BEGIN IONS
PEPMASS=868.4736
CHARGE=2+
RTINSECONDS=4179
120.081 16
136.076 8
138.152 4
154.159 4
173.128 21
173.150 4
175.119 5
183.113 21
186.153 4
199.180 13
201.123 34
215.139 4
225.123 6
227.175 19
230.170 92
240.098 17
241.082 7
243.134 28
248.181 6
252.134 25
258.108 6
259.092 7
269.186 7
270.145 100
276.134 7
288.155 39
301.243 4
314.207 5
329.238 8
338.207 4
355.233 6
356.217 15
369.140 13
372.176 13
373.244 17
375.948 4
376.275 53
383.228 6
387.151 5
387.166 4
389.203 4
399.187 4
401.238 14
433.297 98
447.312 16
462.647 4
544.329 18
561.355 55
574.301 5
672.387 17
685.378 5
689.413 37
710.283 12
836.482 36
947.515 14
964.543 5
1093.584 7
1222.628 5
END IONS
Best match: ISSLLEEQFQQGK(tmt) (very strong)
Calculated mass: 1734.9355 Da | Cleavages seen: 11 of 12 | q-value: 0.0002 | From protein: Small ribosomal subunit protein eS8 (Rps8, P62242) | Location: 158-170 | Protein's organism: Mus musculus | Order not fixed by the main ion series: I1-S2
Assigned peaks: y1 at 376.275 | y2 at 433.297 | y3 at 561.355 | y4 at 689.413 | y5 at 836.482 | y6 at 964.543 | y7 at 1093.584 | y8 at 1222.628 | b2 at 201.123 | b3 at 288.155 | b4 at 401.238 | y3-NH3 at 544.329 | y4-NH3 at 672.387 | y6-NH3 at 947.515 | b2-H2O at 183.113 | b3-H2O at 270.145 | b4-H2O at 383.228 | a2 at 173.128 | a4 at 373.244 | int(LL-CO) at 199.180 | int(LE-CO) at 215.139 | int(LE-H2O) at 225.123 | int(LL) at 227.175 | int(EQ-H2O) at 240.098 | int(EE-H2O) at 241.082 | int(LE) at 243.134 | int(EQ) at 258.108 | int(EE) at 259.092 | int(QF) at 276.134 | int(SLL) at 314.207 | int(LLE-H2O) at 338.207 | int(LLE) at 356.217 | int(EEQ-H2O) at 369.140 | int(LEE) at 372.176 | int(EEQ) at 387.151 | imm(F) at 120.081 | cleaved tag at 230.170

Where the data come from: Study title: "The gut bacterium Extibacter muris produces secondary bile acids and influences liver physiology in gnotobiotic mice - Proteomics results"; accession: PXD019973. Sample organism: Mus musculus. The sample: material: liver. The proteins were cleaved with trypsin. The measurements were made on Q Exactive HF.